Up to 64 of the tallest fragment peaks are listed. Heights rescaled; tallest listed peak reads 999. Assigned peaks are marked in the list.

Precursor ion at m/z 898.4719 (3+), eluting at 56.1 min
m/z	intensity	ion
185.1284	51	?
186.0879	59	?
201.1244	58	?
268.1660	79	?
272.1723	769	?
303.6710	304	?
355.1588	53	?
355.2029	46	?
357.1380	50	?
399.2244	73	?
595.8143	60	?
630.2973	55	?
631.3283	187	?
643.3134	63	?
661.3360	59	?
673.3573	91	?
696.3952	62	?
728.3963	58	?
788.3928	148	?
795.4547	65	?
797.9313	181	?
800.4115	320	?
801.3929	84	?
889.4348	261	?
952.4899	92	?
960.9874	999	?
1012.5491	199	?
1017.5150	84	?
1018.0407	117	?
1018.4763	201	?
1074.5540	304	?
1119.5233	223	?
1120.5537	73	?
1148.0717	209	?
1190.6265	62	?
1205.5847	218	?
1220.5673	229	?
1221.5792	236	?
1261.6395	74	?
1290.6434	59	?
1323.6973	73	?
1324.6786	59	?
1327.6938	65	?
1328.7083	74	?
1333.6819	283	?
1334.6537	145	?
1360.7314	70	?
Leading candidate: no confident match

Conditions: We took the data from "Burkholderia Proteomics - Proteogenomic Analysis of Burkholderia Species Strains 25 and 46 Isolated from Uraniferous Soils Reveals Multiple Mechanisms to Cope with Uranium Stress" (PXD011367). Sample organism: Burkholderia sp. H5.7(2011). Experimental condition: strain: SRS-46; genome: SAMN08567954; material: cells; treatment: untreated (no uranium); dose: 0 µM uranium; time: 1 day; medium: 4 M medium with 0.04% yeast extract. Enzyme: trypsin. MS/MS acquired on Q Exactive.